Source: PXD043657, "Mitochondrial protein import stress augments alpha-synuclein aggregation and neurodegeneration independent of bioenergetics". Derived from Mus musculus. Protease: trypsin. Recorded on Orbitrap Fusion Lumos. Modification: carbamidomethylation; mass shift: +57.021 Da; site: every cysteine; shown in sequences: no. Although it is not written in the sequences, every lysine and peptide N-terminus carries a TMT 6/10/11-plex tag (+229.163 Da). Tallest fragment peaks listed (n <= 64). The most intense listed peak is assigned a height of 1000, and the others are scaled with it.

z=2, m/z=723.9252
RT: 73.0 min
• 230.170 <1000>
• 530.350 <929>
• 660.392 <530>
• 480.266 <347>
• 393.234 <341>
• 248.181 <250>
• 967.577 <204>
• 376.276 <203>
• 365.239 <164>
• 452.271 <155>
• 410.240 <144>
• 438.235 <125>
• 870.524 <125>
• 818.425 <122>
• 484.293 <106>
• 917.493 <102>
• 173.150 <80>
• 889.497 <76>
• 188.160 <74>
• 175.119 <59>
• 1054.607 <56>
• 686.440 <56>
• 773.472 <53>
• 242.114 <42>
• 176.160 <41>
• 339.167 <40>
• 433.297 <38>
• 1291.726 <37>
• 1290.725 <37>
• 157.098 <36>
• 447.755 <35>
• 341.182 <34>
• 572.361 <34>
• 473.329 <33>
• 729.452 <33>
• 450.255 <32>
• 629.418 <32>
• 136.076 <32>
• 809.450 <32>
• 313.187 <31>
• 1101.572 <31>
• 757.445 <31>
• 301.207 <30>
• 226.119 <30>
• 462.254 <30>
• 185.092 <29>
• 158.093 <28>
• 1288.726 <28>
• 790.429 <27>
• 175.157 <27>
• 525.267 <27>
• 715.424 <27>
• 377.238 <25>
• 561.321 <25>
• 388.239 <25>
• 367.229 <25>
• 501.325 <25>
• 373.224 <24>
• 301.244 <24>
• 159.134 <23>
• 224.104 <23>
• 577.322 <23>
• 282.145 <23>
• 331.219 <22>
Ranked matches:
1. YSPPSGVPGK | confident
Formula: C61[13C]8H109N13[15N]2O18
Calculated mass: 1445.8284 Da
Precursor mass error: +5.1 ppm
Protein: Tetratricopeptide repeat protein 39B (Ttc39b, Q8BYY4)
Residues the ladder does not order: none
Interpreted peaks:
m/z 376.276: y1
m/z 433.297: y2
m/z 530.350: y3
m/z 629.418: y4
m/z 686.440: y5
m/z 773.472: y6
m/z 870.524: y7
m/z 967.577: y8
m/z 484.293: y8^2
m/z 1054.607: y9
m/z 393.234: b1
m/z 480.266: b2
m/z 577.322: b3
m/z 818.425: b6
m/z 917.493: b7
m/z 462.254: b2-H2O
m/z 365.239: a1
m/z 452.271: a2
m/z 790.429: a6
m/z 889.497: a7
m/z 157.098: GV internal
m/z 185.092: SP internal
m/z 224.104: PSG-H2O internal
m/z 242.114: PSG internal
m/z 282.145: SPP internal
m/z 339.167: PPSG internal
m/z 341.182: PSGV internal
m/z 438.235: PPSGV internal
m/z 136.076: imm Y
m/z 230.170: intact tag